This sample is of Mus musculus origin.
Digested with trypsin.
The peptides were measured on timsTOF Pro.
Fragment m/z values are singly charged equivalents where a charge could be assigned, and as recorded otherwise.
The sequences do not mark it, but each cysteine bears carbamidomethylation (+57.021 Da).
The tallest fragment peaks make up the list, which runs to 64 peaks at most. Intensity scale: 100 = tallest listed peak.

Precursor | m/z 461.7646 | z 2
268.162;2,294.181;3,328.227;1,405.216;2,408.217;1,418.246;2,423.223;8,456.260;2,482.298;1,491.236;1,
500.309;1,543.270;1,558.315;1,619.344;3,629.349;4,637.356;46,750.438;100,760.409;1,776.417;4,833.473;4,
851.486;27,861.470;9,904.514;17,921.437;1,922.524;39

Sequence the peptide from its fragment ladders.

Neutral precursor mass: 921.515 Da, from m/z 461.7646 at charge 2+.

y ladder (C-terminus first), start = water + proton (19.018):
y2 294.181: +275.163 = possibly F + K
y3 423.223: +129.042 = E
y 637.356: +214.133 = possibly L/I + T
y 750.438: +113.082 = L/I
y 851.486: +101.048 = T
Subtract the last y ion from the whole peptide (MH+): 71.04 = A

b series from the N-terminal end, starting value H+ (1.007):
b 500.309: +499.302 = an unresolved gap
b 629.349: +129.040 = E
b 776.417: +147.068 = F
Going from the last b ion to the whole peptide (MH+ minus water): 128.09 = K

Reading, N- to C-terminus: ATL<214.133>EFK (unresolved stretches are given as masses). L = Leu or Ile.

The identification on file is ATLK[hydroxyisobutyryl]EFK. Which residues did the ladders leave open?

K[hydroxyisobutyryl] weighs 214.132, for the gap of 214.133.
Peptide mass: 921.517 Da (calculated).

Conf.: 0.90
Explained peaks: y5 at 750.438, y4 at 637.356, parent at 922.524, y6 at 851.486, y3 at 423.223, b6 at 776.417, b5 at 629.349, y6-H2O at 833.473, y2 at 294.181, y4-H2O at 619.344, y3-H2O at 405.216, b3-H2O at 268.162, int. TLK[hydroxyisobutyryl]E at 558.315, b4 at 500.309, b4-H2O at 482.298